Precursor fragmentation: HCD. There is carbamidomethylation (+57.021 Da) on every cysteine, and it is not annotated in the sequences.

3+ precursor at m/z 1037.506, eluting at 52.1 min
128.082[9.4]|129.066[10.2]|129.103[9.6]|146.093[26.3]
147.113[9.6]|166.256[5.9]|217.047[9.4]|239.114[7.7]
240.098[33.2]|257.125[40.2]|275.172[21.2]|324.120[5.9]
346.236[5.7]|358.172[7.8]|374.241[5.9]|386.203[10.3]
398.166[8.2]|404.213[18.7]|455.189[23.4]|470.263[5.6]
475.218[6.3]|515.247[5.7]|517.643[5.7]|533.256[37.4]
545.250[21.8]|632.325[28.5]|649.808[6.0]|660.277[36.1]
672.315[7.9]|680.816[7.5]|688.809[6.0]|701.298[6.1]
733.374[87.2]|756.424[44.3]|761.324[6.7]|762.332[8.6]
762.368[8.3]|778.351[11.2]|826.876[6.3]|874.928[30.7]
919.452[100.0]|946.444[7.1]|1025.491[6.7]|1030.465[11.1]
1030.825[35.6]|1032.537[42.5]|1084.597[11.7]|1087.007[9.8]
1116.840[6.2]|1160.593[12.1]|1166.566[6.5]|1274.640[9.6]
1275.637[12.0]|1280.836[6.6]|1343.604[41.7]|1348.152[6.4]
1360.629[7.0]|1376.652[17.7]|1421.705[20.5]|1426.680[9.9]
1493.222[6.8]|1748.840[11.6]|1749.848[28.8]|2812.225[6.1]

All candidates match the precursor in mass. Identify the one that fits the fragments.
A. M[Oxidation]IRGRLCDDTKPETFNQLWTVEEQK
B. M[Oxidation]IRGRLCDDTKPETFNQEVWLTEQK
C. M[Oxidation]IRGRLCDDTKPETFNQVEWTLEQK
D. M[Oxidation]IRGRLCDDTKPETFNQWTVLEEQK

Best fit: A

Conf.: 0.99
Matched peaks: 147.113 is y1, 275.172 is y2, 404.213 is y3, 533.256 is y4, 632.325 is y5, 733.374 is y6, 919.452 is y7, 1032.537 is y8, 1160.593 is y9, 1274.640 is y10, 1421.705 is y11, 1748.840 is y14, 874.928 is y14²⁺, 129.103 is y1-H2O, 386.203 is y3-H2O, 515.247 is y4-H2O, 475.218 is internal-PETF, 545.250 is internal-RLCD, 1275.637 is y10 13C